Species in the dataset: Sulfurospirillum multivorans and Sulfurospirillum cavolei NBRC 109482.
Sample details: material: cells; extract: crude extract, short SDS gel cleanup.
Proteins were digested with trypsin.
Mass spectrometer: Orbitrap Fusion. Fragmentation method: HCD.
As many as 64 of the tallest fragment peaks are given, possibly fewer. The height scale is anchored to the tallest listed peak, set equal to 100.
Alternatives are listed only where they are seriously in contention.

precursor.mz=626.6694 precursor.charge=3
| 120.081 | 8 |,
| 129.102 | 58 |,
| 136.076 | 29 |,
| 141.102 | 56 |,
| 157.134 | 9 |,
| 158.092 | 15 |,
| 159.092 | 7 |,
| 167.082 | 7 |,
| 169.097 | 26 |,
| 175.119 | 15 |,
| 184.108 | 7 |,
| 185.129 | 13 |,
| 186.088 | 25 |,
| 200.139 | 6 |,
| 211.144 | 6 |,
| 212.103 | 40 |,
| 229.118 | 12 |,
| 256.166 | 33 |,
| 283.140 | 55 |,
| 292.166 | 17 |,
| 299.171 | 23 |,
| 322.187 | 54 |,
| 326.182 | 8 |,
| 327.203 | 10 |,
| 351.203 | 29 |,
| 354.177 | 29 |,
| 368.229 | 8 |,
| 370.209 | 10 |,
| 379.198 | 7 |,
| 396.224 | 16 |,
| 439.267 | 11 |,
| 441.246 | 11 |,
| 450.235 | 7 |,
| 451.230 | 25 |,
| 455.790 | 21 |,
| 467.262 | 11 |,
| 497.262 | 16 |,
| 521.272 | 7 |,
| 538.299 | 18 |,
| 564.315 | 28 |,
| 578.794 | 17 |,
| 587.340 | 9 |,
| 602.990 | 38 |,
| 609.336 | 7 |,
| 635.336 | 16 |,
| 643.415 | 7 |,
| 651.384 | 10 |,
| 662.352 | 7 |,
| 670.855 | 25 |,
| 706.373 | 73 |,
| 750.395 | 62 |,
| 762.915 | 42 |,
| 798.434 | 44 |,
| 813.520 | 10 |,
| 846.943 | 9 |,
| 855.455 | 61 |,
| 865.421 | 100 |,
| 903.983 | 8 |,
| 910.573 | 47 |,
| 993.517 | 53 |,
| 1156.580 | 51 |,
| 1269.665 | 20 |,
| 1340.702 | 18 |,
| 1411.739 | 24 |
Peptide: APNAIAALYKDWLEFR
Reliability: about even
Other possibilities: APNAIAALYKDWIEFR, about even
Precursor neutral mass: 1876.986 Da
Fragment assignments, taking the likeliest candidate: 120.081 immonium F | 136.076 immonium Y | 141.102 a2 | 157.134 int. AI-CO | 158.092 y1-NH3 | 159.092 immonium W | 169.097 b2 | 175.119 y1 | 184.108 int. PN-CO | 185.129 int. AI | 186.088 int. NA | 212.103 int. PN | 256.166 int. AIA | 283.140 b3 | 292.166 int. YK | 299.171 int. NAI | 322.187 y2 | 326.182 a4 | 327.203 int. AIAA | 354.177 b4 | 370.209 int. NAIA | 396.224 int. PNAI | 439.267 a5 | 450.235 b5-NH3 | 451.230 y3 | 467.262 b5 | 497.262 y7 2+ | 521.272 b6-NH3 | 538.299 b6 | 564.315 y4 | 578.794 y8 2+ | 602.990 y15 3+ | 609.336 b7 | 635.336 y9 2+ | 670.855 y10 2+ | 706.373 y11 2+ | 750.395 y5 | 762.915 y12 2+ | 798.434 y13 2+ | 846.943 y14-NH3 2+ | 855.455 y14 2+ | 865.421 y6 | 903.983 y15 2+ | 993.517 y7 | 1156.580 y8 | 1269.665 y9 | 1340.702 y10 | 1411.739 y11